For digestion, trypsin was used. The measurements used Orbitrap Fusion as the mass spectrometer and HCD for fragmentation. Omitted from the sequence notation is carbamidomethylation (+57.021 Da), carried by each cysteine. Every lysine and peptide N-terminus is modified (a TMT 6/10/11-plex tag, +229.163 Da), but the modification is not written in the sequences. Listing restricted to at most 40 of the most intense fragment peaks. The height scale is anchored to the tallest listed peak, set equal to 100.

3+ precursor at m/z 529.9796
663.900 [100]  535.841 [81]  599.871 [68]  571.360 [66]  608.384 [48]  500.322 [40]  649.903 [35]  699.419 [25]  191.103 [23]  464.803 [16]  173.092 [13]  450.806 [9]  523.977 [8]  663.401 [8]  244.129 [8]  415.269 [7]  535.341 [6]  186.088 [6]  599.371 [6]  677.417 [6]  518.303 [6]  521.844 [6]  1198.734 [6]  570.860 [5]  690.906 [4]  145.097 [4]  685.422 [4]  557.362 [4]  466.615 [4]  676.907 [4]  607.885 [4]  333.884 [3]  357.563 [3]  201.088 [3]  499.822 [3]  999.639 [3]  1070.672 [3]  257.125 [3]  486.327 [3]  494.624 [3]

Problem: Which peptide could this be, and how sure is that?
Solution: KQNVAAAGQATA, firm, 99%

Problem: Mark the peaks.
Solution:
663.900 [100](b9^2)  535.841 [81](b6^2)  599.871 [68](b8^2)  571.360 [66](b7^2)  608.384 [48](?)  500.322 [40](b5^2)  649.903 [35](?)  699.419 [25](b10^2)  191.103 [23](y2)  464.803 [16](b4^2)  173.092 [13](y2-H2O)  450.806 [9](?)  523.977 [8](prec-H2O^3)  663.401 [8](?)  244.129 [8](y3-H2O)  415.269 [7](b3^2)  535.341 [6](?)  186.088 [6](int. GQ)  599.371 [6](?)  677.417 [6](?)  518.303 [6](?)  521.844 [6](?)  1198.734 [6](b8)  570.860 [5](?)  690.906 [4](b10-NH3^2)  145.097 [4](?)  685.422 [4](?)  557.362 [4](?)  466.615 [4](?)  676.907 [4](?)  607.885 [4](?)  333.884 [3](?)  357.563 [3](?)  201.088 [3](?)  499.822 [3](?)  999.639 [3](b5)  1070.672 [3](b6)  257.125 [3](int. AGQ)  486.327 [3](?)  494.624 [3](?)

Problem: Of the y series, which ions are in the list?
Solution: y2.

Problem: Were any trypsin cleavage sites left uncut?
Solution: The number of missed sites is 1: after K1.

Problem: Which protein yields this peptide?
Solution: Uncharacterized protein (CHLRE_18g750047v5, A0A2K3CNK7), residues 4523 to 4534 (other genes whose proteins hold it: 3).

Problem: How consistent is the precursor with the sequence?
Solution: Since the calculated m/z is 529.9788, the error works out to +1.5 ppm.